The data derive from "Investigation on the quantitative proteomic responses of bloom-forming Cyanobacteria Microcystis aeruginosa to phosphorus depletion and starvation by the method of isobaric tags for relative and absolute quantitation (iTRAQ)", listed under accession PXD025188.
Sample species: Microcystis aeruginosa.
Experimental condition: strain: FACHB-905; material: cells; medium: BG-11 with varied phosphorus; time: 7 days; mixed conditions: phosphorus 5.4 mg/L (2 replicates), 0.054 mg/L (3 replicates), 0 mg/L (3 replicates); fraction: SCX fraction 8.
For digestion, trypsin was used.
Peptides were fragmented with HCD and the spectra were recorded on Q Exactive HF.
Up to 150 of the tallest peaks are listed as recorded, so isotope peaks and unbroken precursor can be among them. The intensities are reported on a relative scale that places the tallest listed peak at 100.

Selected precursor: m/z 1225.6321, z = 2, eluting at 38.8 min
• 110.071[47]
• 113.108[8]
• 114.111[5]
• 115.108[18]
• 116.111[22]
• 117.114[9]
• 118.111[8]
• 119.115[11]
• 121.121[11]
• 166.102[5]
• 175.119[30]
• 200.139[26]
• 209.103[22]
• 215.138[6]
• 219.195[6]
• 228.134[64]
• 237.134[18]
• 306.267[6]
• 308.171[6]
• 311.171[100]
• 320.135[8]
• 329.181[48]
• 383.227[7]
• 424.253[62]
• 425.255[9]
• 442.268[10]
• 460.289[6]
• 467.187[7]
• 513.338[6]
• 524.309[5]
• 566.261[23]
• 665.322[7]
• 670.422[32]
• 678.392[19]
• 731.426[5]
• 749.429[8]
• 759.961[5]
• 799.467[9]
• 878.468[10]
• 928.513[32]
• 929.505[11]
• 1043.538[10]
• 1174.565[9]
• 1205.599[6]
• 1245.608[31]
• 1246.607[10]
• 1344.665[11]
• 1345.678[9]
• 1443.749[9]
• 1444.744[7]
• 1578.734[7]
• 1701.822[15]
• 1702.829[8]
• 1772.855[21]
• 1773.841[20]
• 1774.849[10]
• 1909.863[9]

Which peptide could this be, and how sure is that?
* NLTIVHAEEVVAMDEEPITAIR - confident

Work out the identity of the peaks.
immonium H = 110.071, tag reporter = 113.108, tag reporter = 114.111, tag reporter = 115.108, tag reporter = 116.111, tag reporter = 117.114, tag reporter = 118.111, tag reporter = 119.115, tag reporter = 121.121, y1 = 175.119, a2 = 200.139, HA internal = 209.103, LT internal = 215.138, b2 = 228.134, VH internal = 237.134, VHA internal = 308.171, b3-H2O = 311.171, b3 = 329.181, PITA internal = 383.227, b4-H2O = 424.253, b4-H2O 13C = 425.255, b4 = 442.268, y4 = 460.289, HAEE internal = 467.187, b5-NH3 = 524.309, y6 = 670.422, b6 = 678.392, b7-H2O = 731.426, b7 = 749.429, y7 = 799.467, b8 = 878.468, y8 = 928.513, y9 = 1043.538, y10 = 1174.565, y11 = 1245.608, y11 13C = 1246.607, y12 = 1344.665, y12 13C = 1345.678, y13 = 1443.749, y13 13C = 1444.744, y15 = 1701.822, y15 13C = 1702.829, y16 = 1772.855